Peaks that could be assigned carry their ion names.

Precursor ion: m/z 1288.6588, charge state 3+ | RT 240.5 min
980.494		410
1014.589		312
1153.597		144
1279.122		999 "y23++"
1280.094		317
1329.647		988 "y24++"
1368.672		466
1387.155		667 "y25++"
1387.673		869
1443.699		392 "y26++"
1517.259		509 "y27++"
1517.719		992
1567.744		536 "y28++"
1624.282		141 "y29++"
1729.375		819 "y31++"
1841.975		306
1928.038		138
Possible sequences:
1. FKMPILTFIDTPGAYPGIDAEERNQSEAIAWNLR (prob. 0.60)
Neutral mass: 3862.955 Da

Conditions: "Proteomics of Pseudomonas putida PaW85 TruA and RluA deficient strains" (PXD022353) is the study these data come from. Organism of origin: Pseudomonas putida KT2440. Sample details: strain: PaW85 (KT2440 isogenic); material: whole cells; genotype: wild type; medium: M9 glucose + casamino acids; time: mid-log phase. The proteins underwent trypsin digestion. Note that the instrument was LTQ Orbitrap XL.